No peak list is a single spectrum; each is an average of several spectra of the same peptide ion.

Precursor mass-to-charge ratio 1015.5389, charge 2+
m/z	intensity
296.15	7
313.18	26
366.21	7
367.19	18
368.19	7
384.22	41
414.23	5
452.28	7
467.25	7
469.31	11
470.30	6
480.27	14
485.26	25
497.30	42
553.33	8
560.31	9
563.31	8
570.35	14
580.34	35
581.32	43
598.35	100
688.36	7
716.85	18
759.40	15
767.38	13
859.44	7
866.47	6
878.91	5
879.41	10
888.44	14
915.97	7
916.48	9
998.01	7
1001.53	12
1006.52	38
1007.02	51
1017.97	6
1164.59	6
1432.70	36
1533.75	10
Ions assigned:
| m/z | ion |
|---|---|
| 560.31 | y4 |
| 688.36 | y5 |
| 759.40 | y6 |
| 888.44 | y7 |
| 1001.53 | y8 |
| 1164.59 | y9 |
| 1432.70 | y12 |
| 716.85 | y12²⁺ |
| 1533.75 | y13 |
| 767.38 | y13²⁺ |
| 859.44 | y15²⁺ |
| 915.97 | y16²⁺ |
| 313.18 | b3 |
| 384.22 | b4 |
| 497.30 | b5 |
| 598.35 | b6 |
| 866.47 | b9 |
| 296.15 | b3-NH3 |
| 366.21 | b4-H2O |
| 367.19 | b4-NH3 |
| 480.27 | b5-NH3 |
| 580.34 | b6-H2O |
| 581.32 | b6-NH3 |
| 469.31 | a5 |
| 570.35 | a6 |
| 1006.52 | prec-H2O²⁺ |
| 1007.02 | prec-NH3²⁺ |
| 368.19 | b4-NH3 13C |
| 470.30 | a5 13C |
| 916.48 | y16²⁺ 13C |
Interpretation: QAIALTPGNYIEAQNWLK (very high)
Modifications: none; Protein's organism: Zea mays; Stretches of unproven order: Q1-A2, P7-N9, N15-K18

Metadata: In terms of species, the sample is from Zea mays. Fragmentation was carried out by CID.